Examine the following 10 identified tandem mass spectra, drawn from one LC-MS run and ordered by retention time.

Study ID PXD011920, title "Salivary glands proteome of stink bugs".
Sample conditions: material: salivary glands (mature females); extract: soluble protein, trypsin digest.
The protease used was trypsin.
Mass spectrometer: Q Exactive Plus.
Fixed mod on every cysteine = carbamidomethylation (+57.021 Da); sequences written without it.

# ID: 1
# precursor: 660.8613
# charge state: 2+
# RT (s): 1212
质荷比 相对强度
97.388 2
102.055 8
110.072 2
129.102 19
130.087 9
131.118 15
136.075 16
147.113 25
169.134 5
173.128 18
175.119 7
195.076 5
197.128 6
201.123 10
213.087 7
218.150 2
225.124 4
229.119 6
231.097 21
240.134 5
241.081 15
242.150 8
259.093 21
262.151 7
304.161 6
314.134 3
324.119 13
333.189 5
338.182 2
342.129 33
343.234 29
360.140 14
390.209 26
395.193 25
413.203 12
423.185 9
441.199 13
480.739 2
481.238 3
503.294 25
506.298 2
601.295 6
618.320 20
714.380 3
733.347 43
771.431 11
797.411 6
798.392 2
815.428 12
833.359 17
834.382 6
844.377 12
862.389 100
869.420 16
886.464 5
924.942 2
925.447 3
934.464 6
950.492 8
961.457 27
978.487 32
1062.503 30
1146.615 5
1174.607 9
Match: VRSEELTYPVK 98%
Fragment annotation: 102.055 is immonium E, 129.102 is y(1)-H2O+, 130.087 is y(1)-NH3+, 136.075 is immonium Y, 147.113 is y(1)+, 343.234 is y(3)+, 480.739 is b(8)-H2O++, 481.238 is b(8)-NH3++, 506.298 is y(4)+, 601.295 is b(5)+, 714.380 is b(6)+, 797.411 is b(7)-H2O+, 798.392 is b(7)-NH3+, 815.428 is b(7)+, 950.492 is a(8)+, 961.457 is b(8)-NH3+, 978.487 is b(8)+, 1146.615 is a(10)+, 1174.607 is b(10)+

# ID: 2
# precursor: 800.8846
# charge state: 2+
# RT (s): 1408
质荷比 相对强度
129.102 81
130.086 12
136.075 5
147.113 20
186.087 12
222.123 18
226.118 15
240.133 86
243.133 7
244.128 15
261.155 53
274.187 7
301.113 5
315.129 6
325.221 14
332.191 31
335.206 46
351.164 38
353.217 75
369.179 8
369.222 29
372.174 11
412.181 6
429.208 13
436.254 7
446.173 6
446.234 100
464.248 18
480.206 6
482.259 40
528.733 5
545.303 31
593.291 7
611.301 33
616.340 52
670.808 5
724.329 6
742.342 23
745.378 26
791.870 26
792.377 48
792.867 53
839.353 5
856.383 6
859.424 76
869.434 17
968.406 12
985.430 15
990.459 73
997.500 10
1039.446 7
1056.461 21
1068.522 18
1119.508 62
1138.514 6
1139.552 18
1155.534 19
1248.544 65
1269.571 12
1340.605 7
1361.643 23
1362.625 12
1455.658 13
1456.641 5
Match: [Gln->pyro-Glu]-QKIEEMNEAVNANK 99%
Fragment annotation: 129.102 is y(1)-H2O+, 130.086 is y(1)-NH3+, 147.113 is y(1)+, 186.087 is int. NA, 222.123 is b(2)-H2O+, 240.133 is b(2)+, 243.133 is int. IE, 244.128 is y(2)-NH3+, 261.155 is y(2)+, 315.129 is int. NEA, 325.221 is a(3)+, 332.191 is y(3)+, 335.206 is b(3)-H2O+, 353.217 is b(3)+, 372.174 is int. IEE, 429.208 is y(4)-NH3+, 446.234 is y(4)+, 464.248 is b(4)-H2O+, 482.259 is b(4)+, 528.733 is b(9)++, 545.303 is y(5)+, 593.291 is b(5)-H2O+, 611.301 is b(5)+, 616.340 is y(6)+, 670.808 is b(12)++, 724.329 is b(6)-H2O+, 742.342 is b(6)+, 745.378 is y(7)+, 791.870 is precursor-H2O++, 792.377 is precursor-NH3++, 839.353 is b(7)-NH3+, 856.383 is b(7)+, 859.424 is y(8)+, 968.406 is b(8)-NH3+, 985.430 is b(8)+, 990.459 is y(9)+, 1039.446 is b(9)-NH3+, 1056.461 is b(9)+, 1119.508 is y(10)+, 1138.514 is b(10)-NH3+, 1155.534 is b(10)+, 1248.544 is y(11)+, 1269.571 is b(11)+, 1340.605 is b(12)+, 1361.643 is y(12)+

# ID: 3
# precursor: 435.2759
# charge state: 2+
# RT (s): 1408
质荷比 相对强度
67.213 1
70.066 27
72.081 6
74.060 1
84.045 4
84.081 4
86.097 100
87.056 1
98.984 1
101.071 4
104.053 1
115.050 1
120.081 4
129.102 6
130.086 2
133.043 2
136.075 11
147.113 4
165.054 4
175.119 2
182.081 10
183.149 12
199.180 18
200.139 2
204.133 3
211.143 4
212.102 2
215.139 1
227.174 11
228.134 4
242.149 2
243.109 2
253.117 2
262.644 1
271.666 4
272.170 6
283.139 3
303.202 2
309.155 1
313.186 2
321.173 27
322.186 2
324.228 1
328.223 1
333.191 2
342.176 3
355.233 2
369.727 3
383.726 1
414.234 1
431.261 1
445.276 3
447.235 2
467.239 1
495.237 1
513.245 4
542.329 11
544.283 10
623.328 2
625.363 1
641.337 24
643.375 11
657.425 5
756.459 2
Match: ILTPGQLK 95%
Fragment annotation: 70.066 is immonium P, 74.060 is immonium T, 84.045 is immonium Q-NH3, 84.081 is immonium K-NH3, 86.097 is immonium L/I, 101.071 is immonium Q, 129.102 is y(1)-H2O+, 130.086 is y(1)-NH3+, 147.113 is y(1)+, 199.180 is a(2)+, 215.139 is int. LT, 227.174 is b(2)+, 242.149 is int. QL, 271.666 is y(5)++, 283.139 is int. PGQ, 313.186 is y(6)-H2O++, 328.223 is b(3)+, 369.727 is y(7)-H2O++, 445.276 is y(4)+, 542.329 is y(5)+, 625.363 is y(6)-H2O+, 643.375 is y(6)+, 756.459 is y(7)+

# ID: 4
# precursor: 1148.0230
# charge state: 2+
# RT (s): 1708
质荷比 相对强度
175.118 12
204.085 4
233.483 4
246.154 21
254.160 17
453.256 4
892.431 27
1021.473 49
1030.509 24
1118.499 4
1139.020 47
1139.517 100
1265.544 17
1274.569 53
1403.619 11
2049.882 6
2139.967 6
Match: RPQAPGPNPDEDEPYAWEAR 90%
Fragment annotation: 175.118 is y(1)+, 246.154 is y(2)+, 254.160 is b(2)+, 453.256 is b(4)+, 892.431 is y(7)+, 1021.473 is y(8)+, 1030.509 is b(10)+, 1118.499 is y(9)-H2O+, 1139.020 is precursor-H2O++, 1139.517 is precursor-NH3++, 1265.544 is y(10)+, 1274.569 is b(12)+, 1403.619 is b(13)+, 2049.882 is b(18)+

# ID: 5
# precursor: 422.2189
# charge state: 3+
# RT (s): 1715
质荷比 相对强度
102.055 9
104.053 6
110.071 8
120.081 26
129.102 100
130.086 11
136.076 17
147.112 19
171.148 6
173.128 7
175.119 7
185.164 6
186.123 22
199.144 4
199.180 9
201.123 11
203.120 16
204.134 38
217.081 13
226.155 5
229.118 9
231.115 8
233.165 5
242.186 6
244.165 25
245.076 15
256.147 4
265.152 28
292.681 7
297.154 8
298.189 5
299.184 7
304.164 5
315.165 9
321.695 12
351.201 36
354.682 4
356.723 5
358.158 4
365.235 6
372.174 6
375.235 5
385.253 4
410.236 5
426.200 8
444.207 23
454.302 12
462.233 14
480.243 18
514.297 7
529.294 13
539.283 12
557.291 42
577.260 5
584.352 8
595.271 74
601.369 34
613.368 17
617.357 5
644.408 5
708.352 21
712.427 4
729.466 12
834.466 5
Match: GKEEILDEFGK 99%
Fragment annotation: 102.055 is immonium E, 120.081 is immonium F, 129.102 is y(1)-H2O+, 130.086 is y(1)-NH3+, 147.112 is y(1)+, 186.123 is b(2)+, 201.123 is int. LD-CO, 204.134 is y(2)+, 217.081 is int. DE-CO, 229.118 is int. LD, 245.076 is int. DE, 297.154 is b(3)-H2O+, 315.165 is b(3)+, 351.201 is y(3)+, 354.682 is y(6)++, 358.158 is int. LDE, 372.174 is int. EEI, 426.200 is b(4)-H2O+, 444.207 is b(4)+, 462.233 is y(4)-H2O+, 480.243 is y(4)+, 529.294 is a(5)+, 539.283 is b(5)-H2O+, 557.291 is b(5)+, 577.260 is y(5)-H2O+, 595.271 is y(5)+, 708.352 is y(6)+

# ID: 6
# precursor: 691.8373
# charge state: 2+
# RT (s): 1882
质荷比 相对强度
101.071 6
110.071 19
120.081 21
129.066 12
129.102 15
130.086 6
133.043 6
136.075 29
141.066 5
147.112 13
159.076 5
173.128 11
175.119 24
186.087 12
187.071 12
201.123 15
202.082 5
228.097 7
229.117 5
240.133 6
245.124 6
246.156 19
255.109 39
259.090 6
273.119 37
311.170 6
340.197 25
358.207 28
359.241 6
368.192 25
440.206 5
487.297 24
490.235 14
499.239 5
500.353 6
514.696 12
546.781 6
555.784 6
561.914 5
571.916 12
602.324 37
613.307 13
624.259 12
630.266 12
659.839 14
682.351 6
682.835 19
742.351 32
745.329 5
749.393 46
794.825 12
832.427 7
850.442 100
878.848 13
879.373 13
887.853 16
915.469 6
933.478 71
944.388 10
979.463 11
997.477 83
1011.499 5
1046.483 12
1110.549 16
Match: AGGSIM[Oxidation]TFDQLAR 99%
Fragment annotation: 101.071 is a(2)+, 120.081 is immonium F, 129.066 is b(2)+, 173.128 is int. SI-CO, 175.119 is y(1)+, 186.087 is b(3)+, 201.123 is int. SI, 202.082 is int. GGS, 245.124 is a(4)+, 246.156 is y(2)+, 255.109 is b(4)-H2O+, 273.119 is b(4)+, 359.241 is y(3)+, 368.192 is b(5)-H2O+, 487.297 is y(4)+, 490.235 is y(8)-H2O++, 499.239 is y(8)++, 546.781 is y(9)-H2O++, 555.784 is y(9)++, 602.324 is y(5)+, 659.839 is precursor-CH4SO++, 682.835 is precursor-H2O++, 749.393 is y(6)+, 832.427 is y(7)-H2O+, 850.442 is y(7)+, 933.478 is y(8)-CH4SO+, 979.463 is y(8)-H2O+, 997.477 is y(8)+, 1110.549 is y(9)+

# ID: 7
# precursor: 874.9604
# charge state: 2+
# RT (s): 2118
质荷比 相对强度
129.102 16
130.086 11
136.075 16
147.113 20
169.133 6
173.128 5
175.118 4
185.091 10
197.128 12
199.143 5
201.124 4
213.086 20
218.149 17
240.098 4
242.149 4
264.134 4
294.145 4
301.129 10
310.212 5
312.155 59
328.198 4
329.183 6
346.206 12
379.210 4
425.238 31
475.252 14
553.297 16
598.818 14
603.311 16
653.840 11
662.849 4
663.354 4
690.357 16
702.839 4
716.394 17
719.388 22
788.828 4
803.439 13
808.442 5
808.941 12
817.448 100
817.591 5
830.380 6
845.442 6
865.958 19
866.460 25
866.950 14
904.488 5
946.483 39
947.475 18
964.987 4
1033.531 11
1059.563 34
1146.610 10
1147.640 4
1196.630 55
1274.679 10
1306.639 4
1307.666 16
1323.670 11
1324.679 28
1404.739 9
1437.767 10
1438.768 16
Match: DPVLQHLTELQEQAK 99%
Fragment annotation: 129.102 is y(1)-H2O+, 130.086 is y(1)-NH3+, 147.113 is y(1)+, 169.133 is int. PV-CO, 185.091 is a(2)+, 197.128 is int. PV, 201.124 is y(2)-NH3+, 213.086 is b(2)+, 218.149 is y(2)+, 242.149 is int. LQ, 294.145 is b(3)-H2O+, 310.212 is int. PVL, 312.155 is b(3)+, 328.198 is y(3)-H2O+, 329.183 is y(3)-NH3+, 346.206 is y(3)+, 379.210 is int. LQH, 425.238 is b(4)+, 475.252 is y(4)+, 553.297 is b(5)+, 598.818 is y(10)++, 603.311 is y(5)+, 653.840 is y(11)-H2O++, 662.849 is y(11)++, 663.354 is y(11)++ isotope, 690.357 is b(6)+, 716.394 is y(6)+, 719.388 is y(12)++, 803.439 is b(7)+, 808.442 is y(14)-H2O++, 808.941 is y(14)-NH3++, 817.448 is y(14)++, 845.442 is y(7)+, 865.958 is precursor-H2O++, 866.460 is precursor-NH3++, 904.488 is b(8)+, 946.483 is y(8)+, 1033.531 is b(9)+, 1059.563 is y(9)+, 1146.610 is b(10)+, 1196.630 is y(10)+, 1274.679 is b(11)+, 1307.666 is y(11)-NH3+, 1324.679 is y(11)+, 1437.767 is y(12)+, 1438.768 is y(12)+ isotope

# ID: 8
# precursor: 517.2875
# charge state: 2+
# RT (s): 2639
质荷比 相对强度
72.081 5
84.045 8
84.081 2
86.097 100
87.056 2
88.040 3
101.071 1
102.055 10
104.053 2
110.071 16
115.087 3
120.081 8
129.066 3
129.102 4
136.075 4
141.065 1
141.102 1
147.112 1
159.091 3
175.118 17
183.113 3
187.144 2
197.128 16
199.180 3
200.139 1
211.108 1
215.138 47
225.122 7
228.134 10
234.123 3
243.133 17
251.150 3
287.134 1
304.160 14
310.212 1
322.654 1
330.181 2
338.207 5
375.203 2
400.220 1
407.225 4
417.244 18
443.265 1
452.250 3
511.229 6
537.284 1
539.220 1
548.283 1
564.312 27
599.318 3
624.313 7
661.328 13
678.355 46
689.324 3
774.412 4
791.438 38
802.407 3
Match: ELLNFLER 99%
Fragment annotation: 84.045 is immonium E-H2O, 86.097 is immonium L/I, 87.056 is immonium N, 102.055 is a(1)+, 120.081 is immonium F, 175.118 is y(1)+, 200.139 is int. LN-CO, 215.138 is a(2)+, 225.122 is b(2)-H2O+, 228.134 is int. LN, 243.133 is b(2)+, 287.134 is y(2)-NH3+, 304.160 is y(2)+, 338.207 is b(3)-H2O+, 375.203 is int. LNF, 400.220 is y(3)-NH3+, 417.244 is y(3)+, 452.250 is b(4)-H2O+, 564.312 is y(4)+, 599.318 is b(5)-H2O+, 661.328 is y(5)-NH3+, 678.355 is y(5)+, 774.412 is y(6)-NH3+, 791.438 is y(6)+

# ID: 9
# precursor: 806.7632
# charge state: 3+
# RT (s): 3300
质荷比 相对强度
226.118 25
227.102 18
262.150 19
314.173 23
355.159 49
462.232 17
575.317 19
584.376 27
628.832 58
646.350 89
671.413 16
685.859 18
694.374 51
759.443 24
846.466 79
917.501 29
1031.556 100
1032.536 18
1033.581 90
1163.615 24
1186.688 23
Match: LPLTEFVFTNPQNASIAIAESR 90%
Fragment annotation: 226.118 is int. PQ, 262.150 is y(2)+, 314.173 is int. IAE, 462.232 is y(4)+, 575.317 is y(5)+, 628.832 is y(12)++, 646.350 is y(6)+, 685.859 is y(13)++, 759.443 is y(7)+, 846.466 is y(8)+, 917.501 is y(9)+, 1031.556 is y(10)+

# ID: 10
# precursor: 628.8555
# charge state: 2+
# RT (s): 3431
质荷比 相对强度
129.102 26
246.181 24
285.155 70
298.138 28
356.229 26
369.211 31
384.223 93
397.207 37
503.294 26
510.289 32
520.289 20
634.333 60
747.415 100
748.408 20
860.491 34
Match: [Gln->pyro-Glu]-QSVVILMGSLAR 90%
Fragment annotation: 298.138 is b(3)+, 369.211 is a(4)+, 397.207 is b(4)+, 503.294 is y(5)+, 510.289 is b(5)+, 634.333 is y(6)+, 747.415 is y(7)+, 860.491 is y(8)+